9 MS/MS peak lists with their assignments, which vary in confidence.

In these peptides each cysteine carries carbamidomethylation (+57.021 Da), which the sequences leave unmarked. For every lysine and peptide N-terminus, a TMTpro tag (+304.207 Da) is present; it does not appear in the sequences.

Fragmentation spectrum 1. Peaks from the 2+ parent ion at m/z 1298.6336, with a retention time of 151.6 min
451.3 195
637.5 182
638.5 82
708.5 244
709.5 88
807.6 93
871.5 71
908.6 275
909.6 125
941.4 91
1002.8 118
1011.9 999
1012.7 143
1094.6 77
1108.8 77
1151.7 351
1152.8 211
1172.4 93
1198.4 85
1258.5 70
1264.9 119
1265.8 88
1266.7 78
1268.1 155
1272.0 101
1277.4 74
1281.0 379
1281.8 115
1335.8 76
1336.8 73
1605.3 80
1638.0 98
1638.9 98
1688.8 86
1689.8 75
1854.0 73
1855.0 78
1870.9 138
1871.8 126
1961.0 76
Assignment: no confident match

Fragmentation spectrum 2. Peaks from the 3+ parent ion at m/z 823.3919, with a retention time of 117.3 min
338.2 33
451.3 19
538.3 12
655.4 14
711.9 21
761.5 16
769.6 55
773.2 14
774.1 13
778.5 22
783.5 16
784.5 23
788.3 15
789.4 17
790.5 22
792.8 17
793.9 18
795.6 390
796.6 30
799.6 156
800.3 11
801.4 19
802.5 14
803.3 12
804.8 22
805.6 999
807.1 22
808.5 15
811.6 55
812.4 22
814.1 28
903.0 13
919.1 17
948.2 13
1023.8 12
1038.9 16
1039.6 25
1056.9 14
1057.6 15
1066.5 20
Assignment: unassigned

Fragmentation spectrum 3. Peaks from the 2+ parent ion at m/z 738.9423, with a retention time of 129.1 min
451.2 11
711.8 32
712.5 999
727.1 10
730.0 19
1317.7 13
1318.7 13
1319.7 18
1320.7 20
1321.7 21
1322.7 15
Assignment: not identified

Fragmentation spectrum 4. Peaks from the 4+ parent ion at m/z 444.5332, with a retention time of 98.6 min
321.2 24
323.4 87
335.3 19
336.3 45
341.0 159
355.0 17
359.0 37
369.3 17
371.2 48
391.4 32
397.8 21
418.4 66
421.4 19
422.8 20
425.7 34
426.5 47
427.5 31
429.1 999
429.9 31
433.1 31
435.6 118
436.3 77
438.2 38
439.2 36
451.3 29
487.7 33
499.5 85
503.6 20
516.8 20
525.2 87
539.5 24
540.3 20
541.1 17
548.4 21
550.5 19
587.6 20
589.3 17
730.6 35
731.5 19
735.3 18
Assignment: no reliable match

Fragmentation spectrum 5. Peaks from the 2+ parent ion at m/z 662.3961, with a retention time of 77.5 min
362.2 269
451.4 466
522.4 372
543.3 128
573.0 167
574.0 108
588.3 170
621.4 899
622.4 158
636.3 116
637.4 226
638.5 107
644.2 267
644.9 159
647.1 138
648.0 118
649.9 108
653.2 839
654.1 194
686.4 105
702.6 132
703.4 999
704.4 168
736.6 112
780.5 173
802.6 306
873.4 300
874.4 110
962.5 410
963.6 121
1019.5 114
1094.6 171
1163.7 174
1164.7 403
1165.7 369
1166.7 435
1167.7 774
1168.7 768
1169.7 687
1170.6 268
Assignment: GPEDVAK
Assignment confidence: strong, 85%
Lower-ranked matches: nothing close
PTMs: only the fixed ones
Matched intensity: 47%
Matched peaks: 362.2: b1 | 451.4: y1 | 522.4: y2 | 588.3: b3 | 621.4: y3 | 622.4: y3 isotope | 653.2: parent-H2O^2+ | 703.4: b4 | 704.4: b4 isotope | 736.6: y4 | 802.6: b5 | 873.4: b6 | 874.4: b6 isotope | 962.5: y6 | 963.6: y6 isotope

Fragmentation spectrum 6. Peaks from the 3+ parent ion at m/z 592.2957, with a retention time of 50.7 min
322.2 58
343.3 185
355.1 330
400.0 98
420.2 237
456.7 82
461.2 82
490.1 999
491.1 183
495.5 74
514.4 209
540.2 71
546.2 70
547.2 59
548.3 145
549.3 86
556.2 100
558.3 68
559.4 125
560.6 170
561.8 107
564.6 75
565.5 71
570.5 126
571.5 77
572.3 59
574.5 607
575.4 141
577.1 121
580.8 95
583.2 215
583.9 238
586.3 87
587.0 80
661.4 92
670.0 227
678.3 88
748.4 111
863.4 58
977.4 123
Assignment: not identified

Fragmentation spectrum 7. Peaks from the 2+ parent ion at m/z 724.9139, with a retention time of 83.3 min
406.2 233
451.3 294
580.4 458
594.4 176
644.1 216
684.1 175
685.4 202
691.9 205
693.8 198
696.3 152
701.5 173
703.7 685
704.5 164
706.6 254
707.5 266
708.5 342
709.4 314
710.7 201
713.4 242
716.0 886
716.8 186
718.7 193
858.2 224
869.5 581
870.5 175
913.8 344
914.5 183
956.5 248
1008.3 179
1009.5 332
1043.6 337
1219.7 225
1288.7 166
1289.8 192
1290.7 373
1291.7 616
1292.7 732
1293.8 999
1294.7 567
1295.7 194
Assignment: TSSPSSFK
Assignment confidence: moderate, 80%
Lower-ranked matches: nothing close
Matched peaks: 406.2: b1 | 451.3: y1 | 580.4: b3 or y2-H2O | 685.4: y3 | 716.0: parent-H2O^2+ | 869.5: y5 | 870.5: y5 isotope | 956.5: y6 | 1043.6: y7

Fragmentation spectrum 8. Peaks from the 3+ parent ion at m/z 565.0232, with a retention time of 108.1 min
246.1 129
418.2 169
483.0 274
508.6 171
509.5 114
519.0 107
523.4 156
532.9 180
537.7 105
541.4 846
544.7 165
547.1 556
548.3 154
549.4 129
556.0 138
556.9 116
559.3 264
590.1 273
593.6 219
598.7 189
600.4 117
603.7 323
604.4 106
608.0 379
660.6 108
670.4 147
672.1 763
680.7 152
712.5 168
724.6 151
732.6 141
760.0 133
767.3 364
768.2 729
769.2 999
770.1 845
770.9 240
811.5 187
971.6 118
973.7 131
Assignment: KLNEILQAR
Assignment confidence: moderate, 75%
Lower-ranked matches: nothing close
Matched peaks: 246.1: y2 | 483.0: b3^2+ | 547.1: b4^2+ | 559.3: parent-H2O^3+ | 600.4: y5 | 603.7: b5^2+ | 660.6: b6^2+ | 724.6: b7^2+ | 760.0: b8^2+

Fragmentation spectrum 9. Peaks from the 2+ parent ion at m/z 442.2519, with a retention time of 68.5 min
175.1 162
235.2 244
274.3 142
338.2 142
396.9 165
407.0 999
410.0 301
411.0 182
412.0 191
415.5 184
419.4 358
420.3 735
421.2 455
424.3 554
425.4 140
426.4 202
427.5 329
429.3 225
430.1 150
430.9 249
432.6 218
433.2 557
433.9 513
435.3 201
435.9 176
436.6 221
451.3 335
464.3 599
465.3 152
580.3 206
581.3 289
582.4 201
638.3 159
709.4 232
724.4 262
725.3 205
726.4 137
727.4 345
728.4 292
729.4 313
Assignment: none found

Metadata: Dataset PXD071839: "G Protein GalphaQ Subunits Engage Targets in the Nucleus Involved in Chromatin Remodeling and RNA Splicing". The sample under study is from Homo sapiens. Biotin labeling (500 µM, 1 h), streptavidin pulldown, on-bead trypsin digestion, TMT10plex labeling, high-pH reversed-phase fractionation into 8 fractions; nano-LC C18 on Orbitrap Fusion with multinotch SPS-MS3; Proteome Discoverer 2.4. Recorded for this sample: strain: HEK293A; material: cells; extract: streptavidin pulldown of biotinylated proteins; multiplexed conditions: Galphaq(Q209L)-TurboID, Galphaq(wild type)-TurboID, TurboID-CaaX control. Protein cleavage by trypsin. Precursors were fragmented using CID; instrument: Orbitrap Fusion. The fragment scans are low resolution (about ±0.5 m/z).